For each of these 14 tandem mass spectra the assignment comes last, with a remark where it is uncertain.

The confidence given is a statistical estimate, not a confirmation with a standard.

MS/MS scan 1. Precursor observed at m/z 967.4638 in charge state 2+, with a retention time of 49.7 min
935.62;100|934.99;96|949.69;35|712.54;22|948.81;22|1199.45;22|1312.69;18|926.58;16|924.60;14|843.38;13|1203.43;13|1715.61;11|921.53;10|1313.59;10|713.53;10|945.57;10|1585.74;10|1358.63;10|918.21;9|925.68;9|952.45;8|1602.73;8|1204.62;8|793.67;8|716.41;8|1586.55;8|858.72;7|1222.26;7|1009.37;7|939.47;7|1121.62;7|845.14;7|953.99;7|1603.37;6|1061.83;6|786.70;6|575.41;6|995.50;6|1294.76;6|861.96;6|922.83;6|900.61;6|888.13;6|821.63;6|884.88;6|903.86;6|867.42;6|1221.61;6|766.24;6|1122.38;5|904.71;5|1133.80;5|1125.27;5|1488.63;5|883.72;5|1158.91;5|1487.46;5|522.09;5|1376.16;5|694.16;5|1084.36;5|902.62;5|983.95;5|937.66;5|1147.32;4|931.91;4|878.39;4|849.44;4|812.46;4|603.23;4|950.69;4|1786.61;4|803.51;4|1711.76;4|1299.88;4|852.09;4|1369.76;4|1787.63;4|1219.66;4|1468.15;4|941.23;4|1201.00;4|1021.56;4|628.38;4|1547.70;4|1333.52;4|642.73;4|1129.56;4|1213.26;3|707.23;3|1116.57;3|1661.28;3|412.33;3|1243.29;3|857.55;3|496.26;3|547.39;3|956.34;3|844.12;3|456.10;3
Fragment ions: 575.41 = y5, 603.23 = b5-H2O, 712.54 = y6, 713.53 = y6 13C, 716.41 = b6-H2O, 843.38 = y14^2, 924.60 = y8, 925.68 = y8 13C, 1009.37 = b8, 1021.56 = y9-H2O, 1199.45 = y10, 1203.43 = b10-H2O, 1204.62 = b10-H2O 13C, 1221.61 = b10, 1294.76 = y11-H2O, 1312.69 = y11, 1313.59 = y11 13C, 1358.63 = b11, 1585.74 = y13, 1586.55 = y13 13C, 1602.73 = b13, 1715.61 = b14
Rank 1: M(ox)TVC(cam)LLC(cam)DLVHEDIAK selected as M+1, 99%
Mods: oxidation on M1, carbamidomethylation on C4 and carbamidomethylation on C7; Calculated mass: 1931.9155 Da; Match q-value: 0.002; Neutral mass: 1932.913 Da (M+1 peak); Order taken from the database: M1-T2, C4-L5, C7-D8, L9-V10, E12-D13, A15-K16

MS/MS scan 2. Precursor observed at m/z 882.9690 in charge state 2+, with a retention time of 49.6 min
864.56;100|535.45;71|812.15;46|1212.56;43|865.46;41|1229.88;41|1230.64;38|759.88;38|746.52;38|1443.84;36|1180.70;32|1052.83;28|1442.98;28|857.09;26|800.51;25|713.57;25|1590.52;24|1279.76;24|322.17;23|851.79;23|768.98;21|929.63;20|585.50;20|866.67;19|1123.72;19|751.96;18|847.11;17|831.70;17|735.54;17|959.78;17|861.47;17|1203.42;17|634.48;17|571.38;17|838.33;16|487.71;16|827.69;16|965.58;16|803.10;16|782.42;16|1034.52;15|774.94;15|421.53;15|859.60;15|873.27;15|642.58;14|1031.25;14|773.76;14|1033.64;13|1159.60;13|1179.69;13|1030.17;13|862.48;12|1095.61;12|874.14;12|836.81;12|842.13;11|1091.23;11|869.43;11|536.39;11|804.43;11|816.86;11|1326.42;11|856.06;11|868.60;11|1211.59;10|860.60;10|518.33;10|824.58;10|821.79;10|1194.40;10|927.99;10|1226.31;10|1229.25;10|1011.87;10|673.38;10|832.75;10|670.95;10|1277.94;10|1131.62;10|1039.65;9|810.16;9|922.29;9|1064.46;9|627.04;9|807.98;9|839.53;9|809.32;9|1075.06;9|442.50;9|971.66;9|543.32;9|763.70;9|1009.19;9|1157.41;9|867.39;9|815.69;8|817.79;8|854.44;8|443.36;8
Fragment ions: 322.17 = y2, 421.53 = y3, 535.45 = y4, 536.39 = y4 13C, 585.50 = b6, 634.48 = y5, 642.58 = b7, 713.57 = b8, 735.54 = y6, 763.70 = y14^2, 782.42 = b9-H2O, 800.51 = b9, 812.15 = y15^2, 929.63 = b10, 965.58 = y8, 1052.83 = y9, 1123.72 = y10, 1131.62 = b12, 1180.70 = y11, 1279.76 = y12, 1443.84 = b15
Rank 1: AAPFVVGASQ(deam)TTVNVFR, 99%
Mods: deamidation on Q10; Calculated mass: 1763.9206 Da; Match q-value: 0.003; Neutral mass: 1763.923 Da; Order taken from the database: F4-V5, F16-R17

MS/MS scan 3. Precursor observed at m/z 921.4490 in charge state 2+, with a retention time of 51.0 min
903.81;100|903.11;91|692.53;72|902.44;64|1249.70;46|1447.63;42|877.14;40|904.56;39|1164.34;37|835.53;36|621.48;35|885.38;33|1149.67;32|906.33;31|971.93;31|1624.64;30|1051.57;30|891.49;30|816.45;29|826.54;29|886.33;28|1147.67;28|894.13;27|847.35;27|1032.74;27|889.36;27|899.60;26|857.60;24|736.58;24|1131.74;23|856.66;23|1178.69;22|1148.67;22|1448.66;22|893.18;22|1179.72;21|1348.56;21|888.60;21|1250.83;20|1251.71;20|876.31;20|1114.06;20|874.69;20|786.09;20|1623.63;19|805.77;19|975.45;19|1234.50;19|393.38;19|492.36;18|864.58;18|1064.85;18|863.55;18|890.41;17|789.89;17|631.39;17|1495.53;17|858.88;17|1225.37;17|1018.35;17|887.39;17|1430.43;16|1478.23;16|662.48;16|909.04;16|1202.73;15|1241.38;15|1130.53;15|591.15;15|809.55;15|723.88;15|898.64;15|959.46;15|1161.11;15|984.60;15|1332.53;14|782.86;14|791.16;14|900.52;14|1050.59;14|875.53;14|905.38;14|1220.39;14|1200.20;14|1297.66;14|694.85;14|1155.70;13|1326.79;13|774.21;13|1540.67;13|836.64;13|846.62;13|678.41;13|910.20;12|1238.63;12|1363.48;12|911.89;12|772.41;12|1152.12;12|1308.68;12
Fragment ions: no ion series assigned
Rank 1: not identified
Neutral mass: 1840.883 Da

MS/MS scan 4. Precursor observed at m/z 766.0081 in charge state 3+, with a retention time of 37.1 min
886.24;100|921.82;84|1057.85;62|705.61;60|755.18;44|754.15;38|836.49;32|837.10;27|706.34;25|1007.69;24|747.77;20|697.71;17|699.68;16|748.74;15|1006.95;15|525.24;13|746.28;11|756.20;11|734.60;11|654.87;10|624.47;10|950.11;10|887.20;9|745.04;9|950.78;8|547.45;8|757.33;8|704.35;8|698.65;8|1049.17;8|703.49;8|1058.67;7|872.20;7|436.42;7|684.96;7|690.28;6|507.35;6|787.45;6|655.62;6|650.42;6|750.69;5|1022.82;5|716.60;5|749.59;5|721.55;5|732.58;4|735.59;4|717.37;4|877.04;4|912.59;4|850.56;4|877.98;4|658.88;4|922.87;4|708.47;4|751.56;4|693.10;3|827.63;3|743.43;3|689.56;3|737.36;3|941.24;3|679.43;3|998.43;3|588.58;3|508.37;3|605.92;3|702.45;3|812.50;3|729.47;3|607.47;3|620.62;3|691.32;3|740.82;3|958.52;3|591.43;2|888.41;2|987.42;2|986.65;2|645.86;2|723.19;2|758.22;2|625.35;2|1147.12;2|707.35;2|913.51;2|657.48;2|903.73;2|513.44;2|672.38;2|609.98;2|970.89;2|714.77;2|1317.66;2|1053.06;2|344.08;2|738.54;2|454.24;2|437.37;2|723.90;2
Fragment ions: 454.24 = y4, 525.24 = y5, 547.45 = b9^2, 624.47 = y6, 625.35 = y6 13C, 746.28 = b13-H2O^2, 755.18 = b13^2, 787.45 = y7, 836.49 = b14^2, 886.24 = b15^2, 921.82 = b16^2, 950.78 = b17^2, 987.42 = y9, 1007.69 = b18^2, 1057.85 = b19^2
Rank 1: YNRADDDKDSQ(deam)SLYVAGNTY, 45% / YNRADDDKDSQSLYVAGNTY selected as M+1, 40% / YN(deam)RADDDKDSQSLYVAGNTY, 5%
Neutral mass: 2295.002 Da

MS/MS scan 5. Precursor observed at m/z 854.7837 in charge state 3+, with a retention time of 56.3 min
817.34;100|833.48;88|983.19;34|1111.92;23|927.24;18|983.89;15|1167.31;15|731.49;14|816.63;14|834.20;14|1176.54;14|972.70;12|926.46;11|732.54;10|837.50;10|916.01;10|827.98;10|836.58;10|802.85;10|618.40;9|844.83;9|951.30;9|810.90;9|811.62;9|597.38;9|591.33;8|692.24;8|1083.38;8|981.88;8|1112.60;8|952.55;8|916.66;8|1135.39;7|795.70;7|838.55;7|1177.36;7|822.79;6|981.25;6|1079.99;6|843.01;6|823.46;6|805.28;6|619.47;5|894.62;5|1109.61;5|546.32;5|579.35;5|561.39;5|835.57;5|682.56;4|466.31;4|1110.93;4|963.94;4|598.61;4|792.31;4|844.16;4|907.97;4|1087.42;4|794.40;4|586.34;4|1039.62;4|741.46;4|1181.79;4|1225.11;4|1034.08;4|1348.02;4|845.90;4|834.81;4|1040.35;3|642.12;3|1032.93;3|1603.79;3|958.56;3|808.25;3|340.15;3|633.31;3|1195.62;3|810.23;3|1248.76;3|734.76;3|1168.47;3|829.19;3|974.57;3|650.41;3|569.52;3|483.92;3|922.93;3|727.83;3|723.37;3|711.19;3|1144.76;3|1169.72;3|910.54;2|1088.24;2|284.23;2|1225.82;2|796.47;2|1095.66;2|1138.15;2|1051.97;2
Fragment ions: 340.15 = b3, 466.31 = b5-H2O, 561.39 = y4, 597.38 = b6, 618.40 = y5, 642.12 = b12^2, 731.49 = y6, 802.85 = y14^2, 916.01 = b17^2, 926.46 = y16^2, 958.56 = b9, 972.70 = b18^2, 981.88 = y8, 983.19 = y17^2, 1039.62 = y18^2, 1083.38 = y19^2, 1109.61 = y9, 1111.92 = y20^2, 1167.31 = y21-H2O^2, 1176.54 = y21^2
Rank 1: IPEGSIIM(ox)TPVQVAQHLLGEQER selected as M+1, 65% / IPEGSIIM(ox)TPVQVAQ(deam)HLLGEQER, 20%
A deamidated peptide is hard to tell from a heavier isotope of the unmodified one.
Neutral mass: 2561.329 Da (M+1 peak)

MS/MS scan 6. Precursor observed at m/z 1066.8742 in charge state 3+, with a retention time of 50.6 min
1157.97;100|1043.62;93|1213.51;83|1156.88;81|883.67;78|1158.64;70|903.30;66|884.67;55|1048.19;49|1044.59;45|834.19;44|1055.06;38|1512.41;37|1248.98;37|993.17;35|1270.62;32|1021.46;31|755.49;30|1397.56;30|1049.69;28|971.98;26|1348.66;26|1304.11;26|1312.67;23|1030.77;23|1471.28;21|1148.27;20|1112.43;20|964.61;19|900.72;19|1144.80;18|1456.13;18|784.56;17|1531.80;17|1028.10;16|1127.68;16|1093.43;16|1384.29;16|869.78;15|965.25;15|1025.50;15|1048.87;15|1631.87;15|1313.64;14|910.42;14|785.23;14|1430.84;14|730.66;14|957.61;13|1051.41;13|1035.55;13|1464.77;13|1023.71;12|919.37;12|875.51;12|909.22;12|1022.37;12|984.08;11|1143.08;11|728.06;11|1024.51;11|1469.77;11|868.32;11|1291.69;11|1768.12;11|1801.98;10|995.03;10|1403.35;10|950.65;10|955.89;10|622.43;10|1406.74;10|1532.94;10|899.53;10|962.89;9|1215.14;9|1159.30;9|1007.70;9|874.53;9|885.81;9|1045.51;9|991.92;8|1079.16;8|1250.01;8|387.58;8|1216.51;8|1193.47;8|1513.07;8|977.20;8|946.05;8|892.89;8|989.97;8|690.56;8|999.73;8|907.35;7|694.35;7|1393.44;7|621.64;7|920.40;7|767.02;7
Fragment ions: 387.58 = y3, 690.56 = b12-H2O^2, 728.06 = b13^2, 755.49 = b6, 784.56 = b14^2, 834.19 = b15^2, 883.67 = y8, 957.61 = y18^2, 964.61 = b17^2, 984.08 = b18-H2O^2, 993.17 = b18^2, 1021.46 = b19^2, 1025.50 = y9-H2O, 1043.62 = y9, 1044.59 = y9 13C, 1156.88 = y10, 1157.97 = b21^2, 1213.51 = y11, 1270.62 = y12, 1291.69 = b24^2, 1348.66 = b25^2, 1430.84 = y13, 1456.13 = b27^2, 1512.41 = b28^2, 1531.80 = y14, 1532.94 = y14 13C, 1768.12 = b16
Rank 1: SRIHFNPTETTIGIVTC(cam)GGIC(cam)PGLNDVIR selected as M+1, 90%
Mods: carbamidomethylation on C17 and carbamidomethylation on C21; Calculated mass: 3196.6121 Da; Neutral mass: 3197.601 Da (M+1 peak); Order taken from the database: S1-N6, P7-T11, I12-G13, P22-L24

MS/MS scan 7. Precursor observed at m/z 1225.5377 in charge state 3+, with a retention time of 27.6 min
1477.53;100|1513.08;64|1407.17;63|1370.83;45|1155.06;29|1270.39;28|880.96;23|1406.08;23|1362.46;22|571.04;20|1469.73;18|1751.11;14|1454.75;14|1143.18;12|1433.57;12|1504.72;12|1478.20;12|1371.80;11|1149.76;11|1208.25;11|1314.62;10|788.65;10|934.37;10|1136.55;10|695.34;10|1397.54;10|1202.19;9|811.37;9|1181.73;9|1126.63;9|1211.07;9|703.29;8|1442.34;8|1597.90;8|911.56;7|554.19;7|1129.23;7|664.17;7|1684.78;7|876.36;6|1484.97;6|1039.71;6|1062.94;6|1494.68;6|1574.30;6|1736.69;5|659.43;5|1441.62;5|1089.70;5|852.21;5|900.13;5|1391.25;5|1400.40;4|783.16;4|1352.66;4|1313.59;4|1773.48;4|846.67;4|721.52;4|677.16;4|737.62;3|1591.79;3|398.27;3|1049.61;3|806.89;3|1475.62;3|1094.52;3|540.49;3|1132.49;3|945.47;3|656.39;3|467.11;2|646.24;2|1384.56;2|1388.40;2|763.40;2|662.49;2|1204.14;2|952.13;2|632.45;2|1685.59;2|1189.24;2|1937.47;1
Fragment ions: 659.43 = y6-H2O, 677.16 = y6, 695.34 = y12^2, 703.29 = b6-H2O, 788.65 = y14^2, 876.36 = y8, 880.96 = y16^2, 934.37 = b9, 945.47 = y17^2, 1039.71 = y19^2, 1126.63 = y21^2, 1132.49 = y10, 1155.06 = y22^2, 1208.25 = b25^2, 1270.39 = y25^2, 1362.46 = y27-H2O^2 or y27-NH3^2, 1370.83 = y27^2, 1391.25 = b28-H2O^2, 1397.54 = y28-H2O^2, 1433.57 = y29-NH3^2 or y29-H2O^2, 1442.34 = y29^2, 1477.53 = y30^2, 1513.08 = y31^2, 1684.78 = b18, 1685.59 = b18 13C
Rank 1: TEYQQAAAANSGSSGSSSTEGQGEQ(deam)QQQQASGEKKE, 35% / TEYQQAAAANSGSSGSSSTEGQGEQQ(deam)QQQASGEKKE, 30% / TEYQQAAAANSGSSGSSSTEGQ(deam)GEQQQQQASGEKKE, 10% / TEYQQAAAANSGSSGSSSTEGQGEQQQQ(deam)QASGEKKE, 10%
The fragments leave the site open.
Neutral mass: 3673.591 Da

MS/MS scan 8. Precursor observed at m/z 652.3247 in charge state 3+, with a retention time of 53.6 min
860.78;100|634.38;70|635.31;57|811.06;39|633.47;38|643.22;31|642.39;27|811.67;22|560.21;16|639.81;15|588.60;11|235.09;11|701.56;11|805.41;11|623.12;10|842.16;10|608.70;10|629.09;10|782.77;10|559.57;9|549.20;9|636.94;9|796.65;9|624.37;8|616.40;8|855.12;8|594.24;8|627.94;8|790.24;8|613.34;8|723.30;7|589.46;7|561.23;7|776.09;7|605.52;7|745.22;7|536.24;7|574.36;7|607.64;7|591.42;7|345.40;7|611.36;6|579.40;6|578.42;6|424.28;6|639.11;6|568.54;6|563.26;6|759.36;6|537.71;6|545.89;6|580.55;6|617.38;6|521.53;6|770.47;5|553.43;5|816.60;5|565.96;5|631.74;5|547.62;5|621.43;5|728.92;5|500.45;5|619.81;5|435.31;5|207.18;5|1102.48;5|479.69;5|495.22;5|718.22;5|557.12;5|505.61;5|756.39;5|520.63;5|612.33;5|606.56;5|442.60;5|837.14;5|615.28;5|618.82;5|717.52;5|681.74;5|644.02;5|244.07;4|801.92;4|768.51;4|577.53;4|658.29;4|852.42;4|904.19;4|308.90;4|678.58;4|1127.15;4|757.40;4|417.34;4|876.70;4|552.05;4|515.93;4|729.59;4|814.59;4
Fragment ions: 207.18 = a2, 235.09 = b2, 345.40 = y3, 588.60 = y5, 623.12 = y16^3, 701.56 = y6, 782.77 = y13^2, 796.65 = b14-H2O^2, 805.41 = b14^2, 811.06 = y14^2, 855.12 = b15^2, 860.78 = y15^2
Rank 1: SFVGEDDVKEFLNEVAR selected as M+1, 95%
Mods: none; Calculated mass: 1952.9480 Da; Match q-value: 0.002; Neutral mass: 1953.952 Da (M+1 peak); Order taken from the database: E5-F11, N13-E14, A16-R17

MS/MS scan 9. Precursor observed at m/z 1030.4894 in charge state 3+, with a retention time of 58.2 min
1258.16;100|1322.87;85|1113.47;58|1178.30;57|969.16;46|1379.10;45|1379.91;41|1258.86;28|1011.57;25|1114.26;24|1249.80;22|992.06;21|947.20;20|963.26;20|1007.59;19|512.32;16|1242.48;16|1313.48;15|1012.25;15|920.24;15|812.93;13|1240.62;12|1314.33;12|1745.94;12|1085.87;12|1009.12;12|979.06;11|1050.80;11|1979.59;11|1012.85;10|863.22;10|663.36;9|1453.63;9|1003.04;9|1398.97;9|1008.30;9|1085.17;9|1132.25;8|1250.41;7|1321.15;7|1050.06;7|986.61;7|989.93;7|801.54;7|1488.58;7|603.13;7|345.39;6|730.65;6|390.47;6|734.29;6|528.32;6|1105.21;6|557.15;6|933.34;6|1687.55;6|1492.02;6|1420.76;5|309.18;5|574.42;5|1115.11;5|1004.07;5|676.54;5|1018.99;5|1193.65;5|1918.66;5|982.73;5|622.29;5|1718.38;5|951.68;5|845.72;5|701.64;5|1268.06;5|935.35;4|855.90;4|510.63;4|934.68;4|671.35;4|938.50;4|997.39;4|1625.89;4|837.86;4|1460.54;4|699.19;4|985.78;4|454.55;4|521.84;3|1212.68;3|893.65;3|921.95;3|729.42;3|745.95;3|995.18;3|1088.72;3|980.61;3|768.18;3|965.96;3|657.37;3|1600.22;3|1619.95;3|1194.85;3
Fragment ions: 574.42 = b5, 734.29 = b6, 863.22 = b7, 920.24 = b8 or y23^3, 947.20 = y16^2, 969.16 = y24^3, 979.06 = b17^2, 1011.57 = y17^2, 1085.17 = y18^2, 1113.47 = y19^2, 1178.30 = y20^2, 1258.16 = y21^2, 1322.87 = y22^2, 1379.10 = y23^2, 1687.55 = b14
Rank 1: ALM(ox)LEC(cam)EGFEQYISGVILHDETVYQK selected as M+1, 90%
Mods: oxidation on M3 and carbamidomethylation on C6; Calculated mass: 3087.4569 Da; Neutral mass: 3088.446 Da (M+1 peak); Order taken from the database: A1-L2, Q11-S14, G15-I17, L18-K26

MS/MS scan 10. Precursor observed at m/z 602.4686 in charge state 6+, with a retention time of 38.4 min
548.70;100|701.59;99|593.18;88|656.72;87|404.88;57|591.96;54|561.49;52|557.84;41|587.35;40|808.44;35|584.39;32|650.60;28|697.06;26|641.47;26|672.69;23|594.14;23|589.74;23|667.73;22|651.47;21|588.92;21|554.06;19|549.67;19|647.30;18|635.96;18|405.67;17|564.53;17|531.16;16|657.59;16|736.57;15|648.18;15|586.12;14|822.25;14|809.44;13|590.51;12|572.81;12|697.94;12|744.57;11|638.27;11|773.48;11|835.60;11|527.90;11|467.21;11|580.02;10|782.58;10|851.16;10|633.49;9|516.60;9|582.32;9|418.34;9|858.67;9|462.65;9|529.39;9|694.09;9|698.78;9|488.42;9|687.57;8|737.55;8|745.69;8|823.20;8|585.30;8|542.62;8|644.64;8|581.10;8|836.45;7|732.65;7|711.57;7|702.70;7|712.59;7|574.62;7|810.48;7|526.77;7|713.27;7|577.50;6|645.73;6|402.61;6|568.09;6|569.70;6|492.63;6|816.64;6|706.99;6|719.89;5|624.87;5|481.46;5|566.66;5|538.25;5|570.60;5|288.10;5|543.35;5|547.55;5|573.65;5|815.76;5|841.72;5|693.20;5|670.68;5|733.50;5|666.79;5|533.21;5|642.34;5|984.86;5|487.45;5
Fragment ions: 404.88 = y6^2, 633.49 = b11^2, 656.72 = b17^3, 773.48 = y12^2, 808.44 = y6, 809.44 = y6 13C
Rank 1: QRPVSVHQVPHTQHTPHPGWLEHDPM(ox)EIFR selected as M+1, 95%
Mods: oxidation on M26; Calculated mass: 3607.7644 Da; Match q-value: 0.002; Neutral mass: 3608.768 Da (M+1 peak); Order taken from the database: Q1-H11, T12-H17, G19-D24, P25-R30

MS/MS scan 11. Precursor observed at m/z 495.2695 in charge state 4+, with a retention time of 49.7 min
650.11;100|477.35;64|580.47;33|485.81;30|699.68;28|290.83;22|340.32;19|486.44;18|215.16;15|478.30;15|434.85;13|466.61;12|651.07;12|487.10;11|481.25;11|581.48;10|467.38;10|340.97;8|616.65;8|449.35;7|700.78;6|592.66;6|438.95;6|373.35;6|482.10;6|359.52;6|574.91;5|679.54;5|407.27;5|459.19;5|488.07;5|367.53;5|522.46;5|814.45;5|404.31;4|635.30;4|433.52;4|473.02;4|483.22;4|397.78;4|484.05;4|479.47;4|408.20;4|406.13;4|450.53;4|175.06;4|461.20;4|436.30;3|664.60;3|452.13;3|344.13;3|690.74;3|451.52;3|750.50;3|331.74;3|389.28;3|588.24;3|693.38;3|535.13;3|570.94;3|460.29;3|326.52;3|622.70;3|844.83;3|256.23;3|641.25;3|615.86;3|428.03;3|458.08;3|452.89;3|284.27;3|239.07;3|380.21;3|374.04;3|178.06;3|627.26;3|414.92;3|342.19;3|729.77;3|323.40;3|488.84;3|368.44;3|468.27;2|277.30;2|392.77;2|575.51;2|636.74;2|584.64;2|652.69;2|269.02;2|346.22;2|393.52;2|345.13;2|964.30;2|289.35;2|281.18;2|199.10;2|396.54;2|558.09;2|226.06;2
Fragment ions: 175.06 = y1, 256.23 = b2, 290.83 = b5^2, 340.32 = b6^2, 466.61 = y11^3, 481.25 = b4, 580.47 = b5, 581.48 = b5 13C, 650.11 = y10^2, 679.54 = b6, 699.68 = y11^2
Rank 1: VRPQVVDDAWLHLLC(cam)R selected as M+1, 98%
Mods: carbamidomethylation on C15; Calculated mass: 1976.0414 Da; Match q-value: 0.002; Neutral mass: 1977.049 Da (M+1 peak); Order taken from the database: V1-R2, P3-Q4, D7-C15

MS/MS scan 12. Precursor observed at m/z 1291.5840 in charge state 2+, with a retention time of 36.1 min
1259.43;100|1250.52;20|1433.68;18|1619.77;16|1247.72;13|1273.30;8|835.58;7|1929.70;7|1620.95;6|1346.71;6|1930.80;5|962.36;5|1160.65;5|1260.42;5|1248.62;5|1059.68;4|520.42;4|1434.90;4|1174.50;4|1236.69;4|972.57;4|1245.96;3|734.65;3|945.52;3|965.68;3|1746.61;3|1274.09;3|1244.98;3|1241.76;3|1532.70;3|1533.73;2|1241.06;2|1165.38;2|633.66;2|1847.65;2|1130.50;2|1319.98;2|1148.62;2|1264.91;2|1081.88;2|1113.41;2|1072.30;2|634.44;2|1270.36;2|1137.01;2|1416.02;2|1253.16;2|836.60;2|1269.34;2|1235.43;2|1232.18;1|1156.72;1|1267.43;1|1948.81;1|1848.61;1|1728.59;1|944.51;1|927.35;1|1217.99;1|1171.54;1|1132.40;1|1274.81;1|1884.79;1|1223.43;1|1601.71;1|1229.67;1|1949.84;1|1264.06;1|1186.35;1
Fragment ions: 520.42 = y6, 734.65 = y8, 835.58 = y9, 836.60 = y9 13C, 945.52 = b9-NH3, 962.36 = b9, 965.68 = y20^2, 972.57 = y10, 1059.68 = y11, 1130.50 = b11-H2O, 1148.62 = b11, 1160.65 = y12, 1247.72 = y13, 1248.62 = y13 13C, 1346.71 = y14, 1433.68 = y15, 1532.70 = y16, 1533.73 = y16 13C, 1619.77 = y17, 1620.95 = y17 13C
Rank 1: M(ox)SGEC(cam)APNVSVSVSTSHTTISGGGSR selected as M+1, 90%
Mods: oxidation on M1 and carbamidomethylation on C5; Calculated mass: 2580.1544 Da; Neutral mass: 2581.153 Da (M+1 peak); Order taken from the database: M1-A6, P7-V9, T19-I20, S21-R26

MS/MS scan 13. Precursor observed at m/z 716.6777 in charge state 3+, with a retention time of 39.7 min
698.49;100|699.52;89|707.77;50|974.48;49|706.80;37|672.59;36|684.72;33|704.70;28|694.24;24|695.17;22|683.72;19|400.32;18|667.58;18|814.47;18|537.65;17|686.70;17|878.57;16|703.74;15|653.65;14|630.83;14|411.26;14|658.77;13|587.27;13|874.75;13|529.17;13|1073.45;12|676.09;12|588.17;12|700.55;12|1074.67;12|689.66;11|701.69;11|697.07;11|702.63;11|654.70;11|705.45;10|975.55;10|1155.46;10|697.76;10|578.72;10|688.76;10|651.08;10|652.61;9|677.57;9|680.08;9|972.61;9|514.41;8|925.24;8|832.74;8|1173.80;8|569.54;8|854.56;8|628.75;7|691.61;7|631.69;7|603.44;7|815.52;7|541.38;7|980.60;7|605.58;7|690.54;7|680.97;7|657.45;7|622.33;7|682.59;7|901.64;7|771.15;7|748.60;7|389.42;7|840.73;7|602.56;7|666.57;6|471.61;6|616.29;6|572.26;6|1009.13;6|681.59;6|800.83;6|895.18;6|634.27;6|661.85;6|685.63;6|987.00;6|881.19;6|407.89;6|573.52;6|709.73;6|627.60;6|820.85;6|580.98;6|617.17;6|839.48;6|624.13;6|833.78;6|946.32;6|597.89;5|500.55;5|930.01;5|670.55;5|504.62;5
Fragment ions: 400.32 = y3, 411.26 = b4-NH3, 537.65 = y9^2 or b10^2, 587.27 = b11^2, 651.08 = y11^2, 667.58 = b12^2, 707.77 = y12^2, 814.47 = y7, 815.52 = y7 13C, 874.75 = b16^2, 974.48 = y8, 975.55 = y8 13C, 1073.45 = y9, 1173.80 = b11
Rank 1: ELKGGTFNNLVC(cam)DPSDPQR selected as M+1, 99%
Mods: carbamidomethylation on C12; Calculated mass: 2146.0113 Da; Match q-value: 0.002; Neutral mass: 2147.011 Da (M+1 peak); Order taken from the database: E1-F7, N9-L10, D13-D16, P17-R19

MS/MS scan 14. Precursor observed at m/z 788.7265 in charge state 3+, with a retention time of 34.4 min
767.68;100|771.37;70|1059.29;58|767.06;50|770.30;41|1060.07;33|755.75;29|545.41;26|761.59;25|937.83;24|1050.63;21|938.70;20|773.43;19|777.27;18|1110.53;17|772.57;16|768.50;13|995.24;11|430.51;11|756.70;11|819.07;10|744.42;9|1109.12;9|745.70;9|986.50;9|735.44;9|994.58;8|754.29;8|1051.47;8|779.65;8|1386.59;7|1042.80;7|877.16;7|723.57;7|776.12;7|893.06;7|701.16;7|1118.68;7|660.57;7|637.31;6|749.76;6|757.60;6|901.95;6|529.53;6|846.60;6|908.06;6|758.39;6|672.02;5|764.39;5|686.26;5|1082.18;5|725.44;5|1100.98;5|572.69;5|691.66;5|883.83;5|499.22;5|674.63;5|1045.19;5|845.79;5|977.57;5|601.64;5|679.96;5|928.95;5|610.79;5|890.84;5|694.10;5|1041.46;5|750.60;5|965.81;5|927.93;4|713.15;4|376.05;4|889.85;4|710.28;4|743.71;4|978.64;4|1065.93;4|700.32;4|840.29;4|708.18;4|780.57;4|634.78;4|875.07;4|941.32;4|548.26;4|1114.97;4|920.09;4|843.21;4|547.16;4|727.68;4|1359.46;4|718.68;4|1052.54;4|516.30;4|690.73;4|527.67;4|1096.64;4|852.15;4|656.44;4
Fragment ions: 376.05 = b3, 516.30 = y4, 701.16 = b6, 755.75 = y20^3, 937.83 = y17^2, 977.57 = y9, 994.58 = y18^2, 1059.29 = y19^2, 1109.12 = b20^2, 1386.59 = b12
Rank 1: VM(ox)ENPNVTKDELSASTDKLQK selected as M+1, 65% / VM(ox)ENPN(deam)VTKDELSASTDKLQK, 5%
A deamidated peptide is hard to tell from a heavier isotope of the unmodified one.
Neutral mass: 2363.158 Da (M+1 peak)

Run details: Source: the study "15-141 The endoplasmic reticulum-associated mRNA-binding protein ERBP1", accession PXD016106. The sample was sourced from Trypanosoma brucei. Tandem affinity purification of TAP-ERBP1 (IgG sepharose, TEV cleavage, calmodulin column, EGTA elution) from bloodstream-form T. brucei; co-purifying proteins analysed by LC-MS on an LTQ Orbitrap; label-free quantification. Sample conditions: material: bloodstream-form cells, affinity-purified protein complexes; extract: tandem affinity purification eluate. Proteins were cut into peptides with trypsin. Which instrument and fragmentation? LTQ Orbitrap and CID. The fragment scans are low resolution (about ±0.5 m/z).